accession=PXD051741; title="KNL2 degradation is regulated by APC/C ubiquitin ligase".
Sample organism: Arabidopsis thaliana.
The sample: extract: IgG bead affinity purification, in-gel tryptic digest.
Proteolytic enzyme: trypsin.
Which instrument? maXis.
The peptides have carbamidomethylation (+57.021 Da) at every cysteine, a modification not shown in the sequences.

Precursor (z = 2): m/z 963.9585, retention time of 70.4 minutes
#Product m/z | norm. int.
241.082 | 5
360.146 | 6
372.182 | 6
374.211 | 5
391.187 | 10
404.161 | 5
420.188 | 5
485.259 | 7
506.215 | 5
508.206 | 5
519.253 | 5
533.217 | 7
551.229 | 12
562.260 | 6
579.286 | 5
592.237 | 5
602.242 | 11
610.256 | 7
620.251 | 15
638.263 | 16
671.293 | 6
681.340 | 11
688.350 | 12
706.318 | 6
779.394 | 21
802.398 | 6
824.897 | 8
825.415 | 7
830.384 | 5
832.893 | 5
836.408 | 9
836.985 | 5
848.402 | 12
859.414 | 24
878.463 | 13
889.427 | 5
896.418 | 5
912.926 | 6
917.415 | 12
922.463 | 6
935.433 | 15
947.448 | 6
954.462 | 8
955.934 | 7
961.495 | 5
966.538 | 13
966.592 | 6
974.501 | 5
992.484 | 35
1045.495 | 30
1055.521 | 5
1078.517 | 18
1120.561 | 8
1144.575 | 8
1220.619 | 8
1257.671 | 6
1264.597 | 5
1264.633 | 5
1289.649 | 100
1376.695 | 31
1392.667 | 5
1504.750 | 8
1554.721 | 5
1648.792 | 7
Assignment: FMGSGASPLSPDVMDFLR (prob. 0.90)
Chemical formula: C85H131N21O26S2
Mass error: +0.5 ppm
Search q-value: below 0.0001
Order not fixed by the main ion series: F1-M2, G3-S4, G5-A6, P8-L9, P11-V13, M14-R18
What each peak is: 681.34 is y5 | 992.48 is y8 | 1289.65 is y11 | 1376.70 is y12 | 1504.75 is y14 | 1648.79 is y16 | 824.90 is y16(2+) | 551.23 is b6 | 638.26 is b7 | 848.40 is b9 | 935.43 is b10 | 533.22 is b6-H2O | 620.25 is b7-H2O | 830.38 is b9-H2O | 917.42 is b10-H2O